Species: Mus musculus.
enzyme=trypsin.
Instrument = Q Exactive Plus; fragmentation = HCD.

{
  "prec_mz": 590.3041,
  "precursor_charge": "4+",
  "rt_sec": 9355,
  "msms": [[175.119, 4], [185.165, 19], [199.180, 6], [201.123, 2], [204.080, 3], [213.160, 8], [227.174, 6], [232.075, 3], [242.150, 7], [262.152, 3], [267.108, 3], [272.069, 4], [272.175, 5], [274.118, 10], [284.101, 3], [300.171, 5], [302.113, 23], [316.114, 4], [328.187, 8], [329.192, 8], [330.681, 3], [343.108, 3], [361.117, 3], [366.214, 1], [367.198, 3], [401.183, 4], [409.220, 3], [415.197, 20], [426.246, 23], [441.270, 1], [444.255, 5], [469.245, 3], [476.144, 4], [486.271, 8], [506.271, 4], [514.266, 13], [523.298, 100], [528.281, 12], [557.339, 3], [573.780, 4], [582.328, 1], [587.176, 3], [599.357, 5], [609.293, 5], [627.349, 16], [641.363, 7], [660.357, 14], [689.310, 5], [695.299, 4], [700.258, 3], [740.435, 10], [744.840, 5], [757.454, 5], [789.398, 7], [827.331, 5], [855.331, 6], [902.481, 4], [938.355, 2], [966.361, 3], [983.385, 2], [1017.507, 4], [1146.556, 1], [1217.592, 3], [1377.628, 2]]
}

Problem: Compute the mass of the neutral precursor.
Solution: 2357.187 Da = 4 × (m/z − 1.00728).

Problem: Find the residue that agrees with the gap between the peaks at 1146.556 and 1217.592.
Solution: Peak-to-peak difference 71.036; matches alanine (A), residue mass 71.037.

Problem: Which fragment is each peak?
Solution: 175.119 -> y1; 329.192 -> y3; 426.246 -> y4; 523.298 -> y5; 262.152 -> y5^2+; 660.357 -> y6; 330.681 -> y6^2+; 789.398 -> y7; 902.481 -> y8; 1017.507 -> y9; 1146.556 -> y10; 573.780 -> y10^2+; 1217.592 -> y11; 609.293 -> y11^2+; 1377.628 -> y12; 689.310 -> y12^2+; 213.160 -> b2; 328.187 -> b3; 514.266 -> b4; 627.349 -> b5; 740.435 -> b6; 409.220 -> y4-NH3; 506.271 -> y5-NH3; 744.840 -> y13-NH3^2+; 185.165 -> a2; 486.271 -> a4; 599.357 -> a5; 199.180 -> II-CO internal; 204.080 -> C(+57.02)A-CO internal; 227.174 -> II internal; 232.075 -> C(+57.02)A internal; 242.150 -> LQ internal; 267.108 -> EH internal; 272.175 -> WI-CO internal; 274.118 -> DW-CO internal; 300.171 -> WI internal; 302.113 -> DW internal; 316.114 -> AED internal; 343.108 -> C(+57.02)AE-H2O internal; 361.117 -> C(+57.02)AE internal; 401.183 -> VDW internal; 415.197 -> DWI internal; 476.144 -> C(+57.02)AED internal; 528.281 -> DWII internal

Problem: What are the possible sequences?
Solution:
1. LVDWIILQC(+57.02)AEDIEHPPPGR (prob. 0.99)

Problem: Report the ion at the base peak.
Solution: mz=523.298; ion=y5; description=the last 5 residues (PPPGR), charge 1+

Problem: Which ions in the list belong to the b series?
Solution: b2, b3, b4, b5 and b6.

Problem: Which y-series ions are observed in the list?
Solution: y1, y3, y4, y5, y6, y7, y8, y9, y10, y11 and y12.